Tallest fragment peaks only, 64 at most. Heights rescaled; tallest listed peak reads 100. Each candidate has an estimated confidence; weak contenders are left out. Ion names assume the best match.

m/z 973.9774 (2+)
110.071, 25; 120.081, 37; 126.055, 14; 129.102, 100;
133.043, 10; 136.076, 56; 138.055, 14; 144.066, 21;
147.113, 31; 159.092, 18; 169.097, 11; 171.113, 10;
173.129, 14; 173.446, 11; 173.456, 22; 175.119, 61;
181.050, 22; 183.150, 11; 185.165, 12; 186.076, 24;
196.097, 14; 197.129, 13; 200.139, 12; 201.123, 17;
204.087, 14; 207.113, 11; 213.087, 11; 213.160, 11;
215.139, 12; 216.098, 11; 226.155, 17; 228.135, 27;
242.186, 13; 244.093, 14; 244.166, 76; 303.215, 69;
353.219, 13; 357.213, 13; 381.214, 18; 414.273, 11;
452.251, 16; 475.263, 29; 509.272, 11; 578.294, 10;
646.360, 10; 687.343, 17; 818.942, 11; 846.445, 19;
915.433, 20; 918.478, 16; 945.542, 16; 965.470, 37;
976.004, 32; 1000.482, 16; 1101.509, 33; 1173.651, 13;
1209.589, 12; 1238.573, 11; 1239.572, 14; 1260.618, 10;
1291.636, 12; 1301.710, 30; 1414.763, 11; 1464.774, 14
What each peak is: 175.119 (y1), 303.215 (y2), 475.263 (y4), 687.343 (y6), 915.433 (y8), 1101.509 (y9), 1238.573 (y10), 381.214 (b4), 452.251 (b5), 509.272 (b6), 846.445 (b9), 1260.618 (b12), 578.294 (b7-18), 353.219 (a4), 965.470 (precursor-17^2), 216.098 (int(AGS)), 110.071 (immonium H), 159.092 (immonium W), 1239.572 (y10 isotope)
Peptide: LN[-17.0265]GLAGSLHWNNPDGDKR
ID confidence: 35%
Neutral mass: 1945.940 Da

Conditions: Experimental condition: organism: mouse cecal microbiota; treatment: 100% U-13C glucose labelling; medium: deoxygenated M9 medium with 0.3 g/L sodium thioglycolate; setting: anaerobic incubation. The protein sample was treated with trypsin for digestion. Measured on Orbitrap Fusion Lumos (HCD).